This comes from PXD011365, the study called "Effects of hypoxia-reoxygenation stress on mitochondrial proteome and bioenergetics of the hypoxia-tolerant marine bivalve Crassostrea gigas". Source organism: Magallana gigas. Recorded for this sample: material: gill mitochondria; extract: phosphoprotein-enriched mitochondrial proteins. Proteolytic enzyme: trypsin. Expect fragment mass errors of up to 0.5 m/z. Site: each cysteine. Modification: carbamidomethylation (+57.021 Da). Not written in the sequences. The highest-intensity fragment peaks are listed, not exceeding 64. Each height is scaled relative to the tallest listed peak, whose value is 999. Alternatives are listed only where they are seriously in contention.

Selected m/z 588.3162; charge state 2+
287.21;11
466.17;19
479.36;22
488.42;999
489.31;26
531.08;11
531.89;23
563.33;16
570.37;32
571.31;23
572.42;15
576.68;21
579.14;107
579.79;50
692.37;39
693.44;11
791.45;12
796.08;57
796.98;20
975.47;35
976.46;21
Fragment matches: 692.37 = y(6), 975.47 = y(9), 488.42 = y(9)^2+, 531.89 = y(10)^2+, 479.36 = y(9)-18^2+, 579.14 = precursor-18^2+, 693.44 = y(6) M+1, 976.46 = y(9) M+1
Candidate sequences: {"LSPSVESSTLR": "99%"}
Calculated mass: 1174.6194 Da; Mass error: -1.3 ppm; Explained intensity: 80%; Bonds covered: 3 of 10; Observed mass: 1174.618 Da; Residues whose order the peaks leave open: P3-V5, E6-R11